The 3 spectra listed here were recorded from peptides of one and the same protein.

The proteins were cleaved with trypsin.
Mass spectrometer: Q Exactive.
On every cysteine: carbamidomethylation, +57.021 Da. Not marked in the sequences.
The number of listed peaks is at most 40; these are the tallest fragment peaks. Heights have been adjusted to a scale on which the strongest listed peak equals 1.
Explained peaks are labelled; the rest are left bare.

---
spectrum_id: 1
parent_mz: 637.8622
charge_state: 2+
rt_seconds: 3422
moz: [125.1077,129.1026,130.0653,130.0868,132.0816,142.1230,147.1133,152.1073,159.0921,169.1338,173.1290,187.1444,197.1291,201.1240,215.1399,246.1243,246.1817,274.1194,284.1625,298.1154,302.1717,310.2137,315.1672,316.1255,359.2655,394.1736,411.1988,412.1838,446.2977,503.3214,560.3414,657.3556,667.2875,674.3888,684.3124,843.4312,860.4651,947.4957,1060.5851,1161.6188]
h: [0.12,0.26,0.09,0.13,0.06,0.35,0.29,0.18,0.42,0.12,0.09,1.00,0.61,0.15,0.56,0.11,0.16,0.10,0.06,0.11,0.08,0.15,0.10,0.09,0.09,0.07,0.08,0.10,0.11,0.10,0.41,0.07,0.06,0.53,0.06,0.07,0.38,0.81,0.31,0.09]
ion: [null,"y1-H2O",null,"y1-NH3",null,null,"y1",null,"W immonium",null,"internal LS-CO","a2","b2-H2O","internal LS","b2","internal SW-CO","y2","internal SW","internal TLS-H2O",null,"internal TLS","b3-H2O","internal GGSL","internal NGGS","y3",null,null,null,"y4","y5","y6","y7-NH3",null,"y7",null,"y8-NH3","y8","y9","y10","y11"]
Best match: LTLSWNGGSLVK
Confidence in the match: near certain

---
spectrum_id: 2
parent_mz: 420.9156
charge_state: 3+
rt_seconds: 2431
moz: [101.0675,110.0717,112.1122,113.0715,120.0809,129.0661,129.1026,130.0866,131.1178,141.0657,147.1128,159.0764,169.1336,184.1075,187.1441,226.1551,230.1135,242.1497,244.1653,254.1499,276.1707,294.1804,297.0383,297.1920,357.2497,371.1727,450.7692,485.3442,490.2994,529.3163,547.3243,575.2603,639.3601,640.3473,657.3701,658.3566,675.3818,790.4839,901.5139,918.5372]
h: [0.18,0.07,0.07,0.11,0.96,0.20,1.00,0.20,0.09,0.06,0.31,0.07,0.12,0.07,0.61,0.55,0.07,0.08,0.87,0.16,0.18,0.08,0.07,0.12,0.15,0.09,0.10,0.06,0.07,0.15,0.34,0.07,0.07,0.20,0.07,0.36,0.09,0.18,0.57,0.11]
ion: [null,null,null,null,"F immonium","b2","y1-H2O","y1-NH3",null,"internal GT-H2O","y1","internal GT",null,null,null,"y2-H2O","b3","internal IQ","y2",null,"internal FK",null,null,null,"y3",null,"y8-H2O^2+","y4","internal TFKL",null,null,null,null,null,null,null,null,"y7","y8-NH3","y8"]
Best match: AGTIQGTFKLPK
Confidence in the match: near certain

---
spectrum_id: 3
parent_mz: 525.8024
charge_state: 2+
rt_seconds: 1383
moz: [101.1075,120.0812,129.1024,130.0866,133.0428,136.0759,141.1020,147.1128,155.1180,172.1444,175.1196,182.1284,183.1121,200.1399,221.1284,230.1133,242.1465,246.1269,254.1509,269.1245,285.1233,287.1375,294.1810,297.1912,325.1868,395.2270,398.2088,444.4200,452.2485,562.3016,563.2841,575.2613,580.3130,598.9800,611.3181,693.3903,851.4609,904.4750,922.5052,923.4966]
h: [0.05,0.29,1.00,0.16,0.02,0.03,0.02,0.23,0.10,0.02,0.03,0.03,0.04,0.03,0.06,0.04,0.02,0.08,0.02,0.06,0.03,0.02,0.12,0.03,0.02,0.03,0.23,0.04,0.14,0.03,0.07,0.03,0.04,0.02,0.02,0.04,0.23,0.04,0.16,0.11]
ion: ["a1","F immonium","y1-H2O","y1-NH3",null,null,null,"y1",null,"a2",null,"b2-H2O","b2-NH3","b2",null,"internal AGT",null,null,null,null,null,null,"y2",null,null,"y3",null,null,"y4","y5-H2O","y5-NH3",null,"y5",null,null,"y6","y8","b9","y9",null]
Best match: KAGTIQGTFK
Confidence in the match: near certain

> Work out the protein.
Lipoprotein (FUT82_14450, A0AAE6M8L7, Treponema phagedenis).

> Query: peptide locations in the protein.
KAGTIQGTFK (61-70), AGTIQGTFKLPK (62-73), LTLSWNGGSLVK (104-115).

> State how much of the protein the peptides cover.
25 of 200 residues, which is 12%.